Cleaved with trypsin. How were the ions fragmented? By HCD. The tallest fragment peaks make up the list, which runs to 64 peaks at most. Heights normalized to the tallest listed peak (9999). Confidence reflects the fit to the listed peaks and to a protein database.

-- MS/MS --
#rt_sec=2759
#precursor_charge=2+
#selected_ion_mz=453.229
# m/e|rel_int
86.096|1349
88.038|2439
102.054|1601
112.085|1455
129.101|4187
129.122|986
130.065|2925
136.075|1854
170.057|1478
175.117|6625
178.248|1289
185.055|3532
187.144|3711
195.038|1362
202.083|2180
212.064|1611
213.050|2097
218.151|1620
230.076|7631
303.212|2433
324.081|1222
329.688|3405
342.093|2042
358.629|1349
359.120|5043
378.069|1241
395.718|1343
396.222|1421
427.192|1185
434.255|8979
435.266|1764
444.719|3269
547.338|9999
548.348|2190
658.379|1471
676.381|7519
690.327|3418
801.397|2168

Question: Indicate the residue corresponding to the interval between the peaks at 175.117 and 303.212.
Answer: The residue mass of lysine (K) is 128.095, which matches the gap of 128.095.

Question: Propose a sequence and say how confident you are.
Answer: DNEIMKR [99%]

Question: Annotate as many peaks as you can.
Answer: 86.10 imm(L/I), 88.04 a1, 102.05 imm(E), 175.12 y1, 202.08 a2, 212.06 b2-H2O, 213.05 b2-NH3, 230.08 b2, 303.21 y2, 329.69 y5-H2O++, 342.09 b3-NH3, 359.12 b3, 395.72 y6++, 434.26 y3, 444.72 precursor-NH3++, 547.34 y4, 658.38 y5-H2O, 676.38 y5

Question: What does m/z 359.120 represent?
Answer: The signal at m/z 359.120 is annotated b3: the first 3 residues (DNE), charge 1+.

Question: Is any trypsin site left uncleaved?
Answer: The count is 1, after K6.